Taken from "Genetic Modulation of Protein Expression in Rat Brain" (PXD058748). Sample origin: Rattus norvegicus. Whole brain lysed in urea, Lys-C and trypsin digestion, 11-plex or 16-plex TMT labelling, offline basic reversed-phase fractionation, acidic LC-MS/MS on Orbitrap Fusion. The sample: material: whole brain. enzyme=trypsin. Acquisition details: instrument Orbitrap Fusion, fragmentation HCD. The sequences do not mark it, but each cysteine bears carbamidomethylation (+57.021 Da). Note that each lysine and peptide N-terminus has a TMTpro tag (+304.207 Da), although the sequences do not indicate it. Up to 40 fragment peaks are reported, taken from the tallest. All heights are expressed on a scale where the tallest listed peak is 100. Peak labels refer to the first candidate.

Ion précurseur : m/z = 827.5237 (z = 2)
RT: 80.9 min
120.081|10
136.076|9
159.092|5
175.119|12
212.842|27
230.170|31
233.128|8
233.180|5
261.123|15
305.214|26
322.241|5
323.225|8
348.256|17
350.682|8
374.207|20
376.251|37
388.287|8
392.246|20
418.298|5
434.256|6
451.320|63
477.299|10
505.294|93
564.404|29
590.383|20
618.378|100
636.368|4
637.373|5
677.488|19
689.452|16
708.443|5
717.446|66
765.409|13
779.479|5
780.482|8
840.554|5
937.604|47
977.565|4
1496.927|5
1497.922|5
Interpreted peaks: imm Y (136.08); PY-CO internal (233.13); PY internal (261.12); tag ion (305.21); a1 (348.26); PYL internal (374.21); b1 (376.25); y1 (451.32); a2 (477.30); b2 (505.29); y2 (564.40); a3 (590.38); b3 (618.38); y3 (677.49); a4 (689.45); b4 (717.45); y4 (840.55); y5 (937.60); b6 (977.57)
Proposed peptide: AELVPYLLK
Estimated confidence: confident, 99%
Formula: C67[13C]14H134N12[15N]4O19
Calculated monoisotopic mass: 1653.0362 Da
Bond coverage: 8 of 8
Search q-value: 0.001
Source protein: DnaJ heat shock protein family (Hsp40) member C13 (Dnajc13, A0A8I6AFJ7)
Protein positions: 2139-2147
Organism: Rattus norvegicus
Measured neutral mass: 1653.033 Da
Stretches of unproven order: none